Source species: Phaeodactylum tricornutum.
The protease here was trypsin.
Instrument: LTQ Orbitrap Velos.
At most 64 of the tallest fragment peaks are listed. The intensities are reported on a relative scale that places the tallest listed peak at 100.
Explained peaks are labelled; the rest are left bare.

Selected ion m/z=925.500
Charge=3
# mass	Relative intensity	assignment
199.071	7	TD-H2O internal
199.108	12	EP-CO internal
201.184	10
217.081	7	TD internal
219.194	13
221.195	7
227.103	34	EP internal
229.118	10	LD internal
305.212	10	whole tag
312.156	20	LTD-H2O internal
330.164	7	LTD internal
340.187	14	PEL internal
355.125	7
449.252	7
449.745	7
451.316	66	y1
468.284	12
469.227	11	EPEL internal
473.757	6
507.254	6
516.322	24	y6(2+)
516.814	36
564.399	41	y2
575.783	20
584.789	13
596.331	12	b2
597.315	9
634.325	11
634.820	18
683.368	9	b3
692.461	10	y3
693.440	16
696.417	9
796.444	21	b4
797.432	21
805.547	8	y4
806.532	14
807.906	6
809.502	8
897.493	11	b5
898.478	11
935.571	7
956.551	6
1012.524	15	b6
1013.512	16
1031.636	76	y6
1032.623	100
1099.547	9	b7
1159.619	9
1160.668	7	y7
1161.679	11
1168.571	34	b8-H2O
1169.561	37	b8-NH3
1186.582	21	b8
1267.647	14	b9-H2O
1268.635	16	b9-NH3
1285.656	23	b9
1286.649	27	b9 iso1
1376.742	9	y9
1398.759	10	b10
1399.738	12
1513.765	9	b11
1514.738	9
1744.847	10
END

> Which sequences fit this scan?
[+304.2054]-YQSLTDSSVLDTEPELQIK[+304.2054], very high

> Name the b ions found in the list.
b2, b3, b4, b5, b6, b7, b8, b9, b10 and b11.

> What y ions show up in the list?
y1, y2, y3, y4, y6, y7 and y9.

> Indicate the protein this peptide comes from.
Heat shock protein 90 (Q5DK78), residues 26 to 44.